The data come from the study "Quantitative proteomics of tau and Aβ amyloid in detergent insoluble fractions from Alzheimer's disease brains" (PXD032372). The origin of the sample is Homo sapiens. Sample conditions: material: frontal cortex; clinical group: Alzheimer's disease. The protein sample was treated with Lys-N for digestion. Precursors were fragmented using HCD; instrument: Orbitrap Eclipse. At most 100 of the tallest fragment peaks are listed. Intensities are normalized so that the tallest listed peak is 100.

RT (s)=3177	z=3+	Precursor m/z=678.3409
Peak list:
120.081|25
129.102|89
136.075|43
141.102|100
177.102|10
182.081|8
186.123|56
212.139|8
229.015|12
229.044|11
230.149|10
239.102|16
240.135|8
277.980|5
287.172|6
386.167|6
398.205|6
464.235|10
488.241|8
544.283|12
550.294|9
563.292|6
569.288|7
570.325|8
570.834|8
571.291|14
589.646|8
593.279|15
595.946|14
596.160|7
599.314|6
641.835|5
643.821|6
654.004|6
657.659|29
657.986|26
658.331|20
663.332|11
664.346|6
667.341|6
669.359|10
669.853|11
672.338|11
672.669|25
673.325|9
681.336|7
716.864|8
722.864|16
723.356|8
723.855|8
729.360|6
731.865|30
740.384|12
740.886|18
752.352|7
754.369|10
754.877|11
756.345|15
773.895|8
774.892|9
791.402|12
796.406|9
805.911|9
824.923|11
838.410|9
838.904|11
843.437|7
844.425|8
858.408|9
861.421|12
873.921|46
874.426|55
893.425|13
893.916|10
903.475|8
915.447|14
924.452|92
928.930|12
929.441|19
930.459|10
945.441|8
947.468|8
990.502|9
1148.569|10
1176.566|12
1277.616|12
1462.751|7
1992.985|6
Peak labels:
- 182.081: y1
- 239.102: y2
- 386.167: y3
- 571.291: y5
- 858.408: y8
- 945.441: y9
- 716.864: y13++
- 773.895: y14++
- 838.410: y15++
- 873.921: y16++
- 924.452: y17++
- 287.172: b2
- 667.341: b12++
- 1462.751: b13
- 731.865: b13++
- 915.447: y17-H2O++
- 658.331: b12-H2O++
- 722.864: b13-H2O++
- 723.356: b13-NH3++
- 672.338: prec-H2O+++
- 672.669: prec-NH3+++
- 120.081: immonium F
- 136.075: immonium Y
- 723.855: b13-NH3++ iso1
- 838.904: y15++ iso1
- 874.426: y16++ iso1
Proposed peptides: {"K(+57.02)TAENFRALSTGEKGFGY": "75%", "(+57.02)-KTAENFRALSTGEKGFGY": "15%"}
The doubt is over which residue is modified.
Protein: Peptidyl-prolyl cis-trans isomerase A (PPIA, P62937); Residues: 31-48; Protein's organism: Homo sapiens